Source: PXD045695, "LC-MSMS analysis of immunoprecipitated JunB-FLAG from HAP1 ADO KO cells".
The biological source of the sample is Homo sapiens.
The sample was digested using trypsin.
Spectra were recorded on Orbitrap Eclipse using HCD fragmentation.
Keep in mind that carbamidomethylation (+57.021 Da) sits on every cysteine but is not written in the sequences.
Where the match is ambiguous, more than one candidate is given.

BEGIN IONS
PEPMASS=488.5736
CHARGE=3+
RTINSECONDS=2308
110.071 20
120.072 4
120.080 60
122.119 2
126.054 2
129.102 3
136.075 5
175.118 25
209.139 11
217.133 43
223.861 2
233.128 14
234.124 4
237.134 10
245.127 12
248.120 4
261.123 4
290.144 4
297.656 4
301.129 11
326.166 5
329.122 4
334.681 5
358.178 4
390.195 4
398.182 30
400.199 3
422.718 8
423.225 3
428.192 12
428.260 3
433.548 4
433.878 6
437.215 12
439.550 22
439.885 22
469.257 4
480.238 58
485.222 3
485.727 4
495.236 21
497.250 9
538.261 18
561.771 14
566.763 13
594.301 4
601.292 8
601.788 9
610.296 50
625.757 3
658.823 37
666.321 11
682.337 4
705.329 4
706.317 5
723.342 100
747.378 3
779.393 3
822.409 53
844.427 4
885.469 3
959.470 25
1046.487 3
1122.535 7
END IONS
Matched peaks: y6+ at 723.342; imm F at 120.080; y8++ at 480.238; y7+ at 822.409; y10++ at 610.296; a2+ at 217.133; y11++ at 658.823; internal PYH at 398.182; y1+ at 175.118; y8+ at 959.470; y11+++ iso1 at 439.885; y11+++ at 439.550; internal PPYH at 495.236; imm H at 110.071; y4+ at 538.261; y9++ at 561.771; b2+ at 245.127; y3+ at 437.215; y5+ at 666.321; internal HV-CO at 209.139; internal YH at 301.129; internal HV at 237.134; internal PYHV at 497.250; y10-NH3++ at 601.788; y10-H2O++ at 601.292; y9+ at 1122.535; imm Y at 136.075; y6-NH3+ at 706.317; internal PPY at 358.178; y2+ at 290.144; y4-NH3++ at 261.123; internal PPYHV at 594.301; y6-H2O+ at 705.329; internal YHV at 400.199
Interpretation: FPPYHVGQTFDR
Match probability: 99%
Chemical formula: C69H94N18O18; Error: -0.3 ppm; Share of listed intensity explained: 84%; Cleavages seen: 11 of 11; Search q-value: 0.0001; Protein: Y-box-binding protein 3 (YBX3, P16989); Position in protein: 237-248; Taxon: Homo sapiens